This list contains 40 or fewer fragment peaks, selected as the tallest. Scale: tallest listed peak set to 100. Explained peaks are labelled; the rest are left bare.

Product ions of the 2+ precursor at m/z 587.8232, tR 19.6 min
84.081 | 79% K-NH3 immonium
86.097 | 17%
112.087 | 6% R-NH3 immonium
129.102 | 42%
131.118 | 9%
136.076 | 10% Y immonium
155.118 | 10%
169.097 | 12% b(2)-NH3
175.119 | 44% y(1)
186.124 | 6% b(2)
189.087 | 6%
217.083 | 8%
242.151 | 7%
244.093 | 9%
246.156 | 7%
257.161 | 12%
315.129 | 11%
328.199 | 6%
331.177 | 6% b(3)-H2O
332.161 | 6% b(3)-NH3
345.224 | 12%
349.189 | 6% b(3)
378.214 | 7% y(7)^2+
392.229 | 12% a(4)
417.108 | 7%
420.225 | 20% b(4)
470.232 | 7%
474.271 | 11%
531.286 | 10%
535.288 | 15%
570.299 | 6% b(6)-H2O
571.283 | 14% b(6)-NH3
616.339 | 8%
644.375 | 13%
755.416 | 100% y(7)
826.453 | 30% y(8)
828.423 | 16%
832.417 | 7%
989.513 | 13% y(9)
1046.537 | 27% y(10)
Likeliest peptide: KGYAPAVQGQR (99%)
Modified residues: none
Error: +5.4 ppm
Bond coverage: 5 of 10
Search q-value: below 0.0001
Source protein: WGR domain-containing protein (OGH68_25390, A0ABY6IBW6)
Position in protein: 68-78
Protein's organism: Streptomyces peucetius
Precursor neutral mass: 1173.632 Da

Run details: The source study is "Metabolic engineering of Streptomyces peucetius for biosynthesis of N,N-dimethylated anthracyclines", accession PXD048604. Taxon: Streptomyces peucetius subsp. caesius. The sample was digested using trypsin. Data were collected with HCD fragmentation on Q Exactive HF.